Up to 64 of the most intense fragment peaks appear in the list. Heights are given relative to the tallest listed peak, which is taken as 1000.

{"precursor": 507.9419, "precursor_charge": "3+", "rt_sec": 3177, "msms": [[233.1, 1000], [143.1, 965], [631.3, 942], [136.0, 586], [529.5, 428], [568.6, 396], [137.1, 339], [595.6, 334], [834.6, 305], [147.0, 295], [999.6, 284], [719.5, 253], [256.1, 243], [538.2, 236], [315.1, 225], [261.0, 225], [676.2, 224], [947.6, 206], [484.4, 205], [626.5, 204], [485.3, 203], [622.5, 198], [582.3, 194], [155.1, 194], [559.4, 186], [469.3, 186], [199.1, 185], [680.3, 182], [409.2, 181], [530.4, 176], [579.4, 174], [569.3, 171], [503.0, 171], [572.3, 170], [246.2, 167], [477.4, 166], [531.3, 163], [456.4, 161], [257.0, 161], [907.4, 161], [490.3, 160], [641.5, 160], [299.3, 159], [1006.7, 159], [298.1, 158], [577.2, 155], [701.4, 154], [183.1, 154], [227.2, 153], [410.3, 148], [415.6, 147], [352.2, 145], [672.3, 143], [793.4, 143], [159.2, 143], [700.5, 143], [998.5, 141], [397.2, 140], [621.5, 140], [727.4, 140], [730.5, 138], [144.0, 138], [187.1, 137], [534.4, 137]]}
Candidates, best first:
1) FIADQLDHLNVTK[Label:13C(6)15N(2)]	99%
Elemental formula: C62[13C]6H108N16[15N]2O21; Precursor mass error: -2.6 ppm; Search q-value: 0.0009; Measured neutral mass: 1520.804 Da; Stretches of unproven order: F1-I2, N10-V11
Peak identities: 155.1 is y(1), 233.1 is a(2), 256.1 is y(2), 261.0 is b(2), 469.3 is y(4), 538.2 is y(9)^2, 582.3 is y(5), 595.6 is y(10)^2, 631.3 is y(11)^2, 719.5 is y(6), 834.6 is y(7), 947.6 is y(8)

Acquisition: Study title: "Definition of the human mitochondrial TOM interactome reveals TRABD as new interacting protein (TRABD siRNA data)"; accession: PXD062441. Sample species: Homo sapiens. Recorded for this sample: strain: HEK293 Flp-In T-REx; material: whole cell lysate; medium: SILAC DMEM high glucose with 10% dialyzed FBS; time: 72 h after siRNA transfection; silac mix: TRABD siRNA versus non-targeting siRNA. The proteins had been digested by trypsin. The instrument in this experiment was Orbitrap Ascend; ions were fragmented by HCD. Low-resolution MS/MS; allow 0.5 m/z on fragment masses.